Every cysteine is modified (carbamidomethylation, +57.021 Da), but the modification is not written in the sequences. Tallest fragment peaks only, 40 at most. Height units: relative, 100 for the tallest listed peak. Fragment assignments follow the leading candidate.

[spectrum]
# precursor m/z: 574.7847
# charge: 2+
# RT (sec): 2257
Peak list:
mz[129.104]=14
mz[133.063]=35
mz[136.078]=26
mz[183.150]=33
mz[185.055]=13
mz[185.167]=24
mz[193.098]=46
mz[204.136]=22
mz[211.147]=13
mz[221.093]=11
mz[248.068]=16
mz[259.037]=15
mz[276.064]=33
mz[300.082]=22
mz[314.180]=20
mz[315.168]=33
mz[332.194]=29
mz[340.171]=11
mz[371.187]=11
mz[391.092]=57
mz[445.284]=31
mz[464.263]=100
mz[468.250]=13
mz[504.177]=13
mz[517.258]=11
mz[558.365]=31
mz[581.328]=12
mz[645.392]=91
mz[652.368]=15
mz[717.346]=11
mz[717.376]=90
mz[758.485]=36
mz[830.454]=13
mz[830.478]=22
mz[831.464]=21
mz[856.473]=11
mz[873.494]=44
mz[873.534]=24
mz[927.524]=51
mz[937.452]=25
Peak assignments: 129.104 -> y1-H2O+, 204.136 -> y2+, 248.068 -> a2+, 276.064 -> b2+, 315.168 -> y3-NH3+, 332.194 -> y3+, 391.092 -> b3+, 445.284 -> y4+, 504.177 -> b4+, 558.365 -> y5+, 645.392 -> y6+, 758.485 -> y7+, 856.473 -> y8-NH3+, 873.494 -> y8+
Best match: DCDLSIIQGK
Estimated confidence: secure
Theoretical neutral mass: 1147.5543 Da
Precursor mass error: +0.5 ppm
Share of listed intensity explained: 40%
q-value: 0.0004

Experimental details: Digestion protease: trypsin. Acquired on Orbitrap Fusion.